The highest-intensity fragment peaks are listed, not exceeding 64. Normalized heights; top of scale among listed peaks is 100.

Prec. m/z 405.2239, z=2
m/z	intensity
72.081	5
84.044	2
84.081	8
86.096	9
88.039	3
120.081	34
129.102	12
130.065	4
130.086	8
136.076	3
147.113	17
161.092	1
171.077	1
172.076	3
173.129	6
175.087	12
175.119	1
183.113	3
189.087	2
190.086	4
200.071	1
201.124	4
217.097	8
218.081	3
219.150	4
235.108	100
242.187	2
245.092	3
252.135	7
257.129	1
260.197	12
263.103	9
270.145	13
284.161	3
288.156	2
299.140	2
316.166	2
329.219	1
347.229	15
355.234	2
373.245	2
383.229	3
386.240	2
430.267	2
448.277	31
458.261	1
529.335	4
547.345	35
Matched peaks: y1 +K = 147.113; y2 +L = 260.197; y3 +S = 347.229; y4 +T = 448.277; y5 +V = 547.345; b2 +DF = 263.103; y1-18 = 129.102; y1-17 = 130.086; y2-18 = 242.187; y3-18 = 329.219; y4-18 = 430.267; y5-18 = 529.335; b2-18 = 245.092; a1 = 88.039; a2 = 235.108; internal TS-28 = 161.092; internal TS-18 = 171.077; internal VT-28 = 173.129; internal VT-18 = 183.113; internal TS = 189.087; internal VT = 201.124; internal VTS-18 = 270.145; internal VTS = 288.156; imm. V = 72.081; imm. K-17 = 84.081; imm. L/I = 86.096; imm. F = 120.081
Interpretation: DFVTSLK
Match confidence: 0.99
Mods: none | Formula: C37H60N8O12 | Precursor error: +0.2 ppm | Matched intensity: 83% | Bonds covered: 5 of 6 | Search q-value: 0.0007 | Source protein: Uncharacterized protein (KIW84_034573, A0A9D4Y346) | Position in protein: 97-103 | Order not fixed by the main ion series: D1-F2

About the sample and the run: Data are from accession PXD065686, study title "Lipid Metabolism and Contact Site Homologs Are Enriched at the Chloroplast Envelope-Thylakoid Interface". The origin of the sample is Lathyrus oleraceus. Sample details: material: chloroplast membrane fraction; extract: sucrose gradient membrane fraction, in-gel tryptic digest. Proteins were subjected to digestion with trypsin. Analysis was carried out on Orbitrap Eclipse.